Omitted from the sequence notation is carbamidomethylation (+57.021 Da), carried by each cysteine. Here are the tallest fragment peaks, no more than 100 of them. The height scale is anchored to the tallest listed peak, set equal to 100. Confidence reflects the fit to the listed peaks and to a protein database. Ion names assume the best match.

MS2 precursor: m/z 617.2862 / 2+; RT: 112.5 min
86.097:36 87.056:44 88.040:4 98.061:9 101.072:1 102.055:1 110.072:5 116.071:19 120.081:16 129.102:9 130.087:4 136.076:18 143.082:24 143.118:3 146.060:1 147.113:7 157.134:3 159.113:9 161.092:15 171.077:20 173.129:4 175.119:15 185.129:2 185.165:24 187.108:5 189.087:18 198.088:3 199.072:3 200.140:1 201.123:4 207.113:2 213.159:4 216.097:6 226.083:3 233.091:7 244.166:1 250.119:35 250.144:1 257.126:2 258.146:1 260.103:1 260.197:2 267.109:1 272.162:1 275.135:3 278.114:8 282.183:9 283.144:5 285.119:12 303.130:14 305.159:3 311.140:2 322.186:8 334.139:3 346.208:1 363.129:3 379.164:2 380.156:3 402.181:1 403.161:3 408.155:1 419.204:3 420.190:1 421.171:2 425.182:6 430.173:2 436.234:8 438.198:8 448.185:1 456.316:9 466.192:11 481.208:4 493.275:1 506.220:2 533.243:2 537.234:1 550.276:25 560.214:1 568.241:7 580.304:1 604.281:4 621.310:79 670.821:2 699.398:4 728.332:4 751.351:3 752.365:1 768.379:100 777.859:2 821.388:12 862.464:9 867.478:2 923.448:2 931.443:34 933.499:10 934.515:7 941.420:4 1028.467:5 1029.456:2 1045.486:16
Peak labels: 87.056 -> imm(N) | 120.081 -> imm(F) | 136.076 -> imm(Y) | 161.092 -> a2 | 171.077 -> b2-H2O | 175.119 -> y1 | 189.087 -> b2 | 198.088 -> internal TN-H2O | 216.097 -> internal TN | 250.119 -> internal NY-CO | 275.135 -> a3 | 278.114 -> internal NY | 283.144 -> internal YF-CO | 285.119 -> b3-H2O | 303.130 -> b3 | 305.159 -> y2-NH3 | 311.140 -> internal YF | 322.186 -> y2 | 379.164 -> internal TNY | 419.204 -> y3-NH3 | 425.182 -> internal NYF | 436.234 -> y3 | 438.198 -> a4 | 448.185 -> b4-H2O | 466.192 -> b4 | 533.243 -> y4-NH3 | 550.276 -> y4 | 604.281 -> y5-NH3 | 621.310 -> y5 | 751.351 -> y6-NH3 | 768.379 -> y6 | 931.443 -> y7 | 1028.467 -> y8-NH3 | 1045.486 -> y8
Interpretation: STNYFANNFR (prob. 99%)
PTMs: none
Formula: C55H76N16O17
Calculated monoisotopic mass: 1232.5574 Da
Mass error: +0.3 ppm
Cleavages seen: 8 of 9
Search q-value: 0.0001
Observed mass: 1232.558 Da

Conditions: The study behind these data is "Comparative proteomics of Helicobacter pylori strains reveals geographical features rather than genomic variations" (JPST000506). Proteolysis was carried out with trypsin.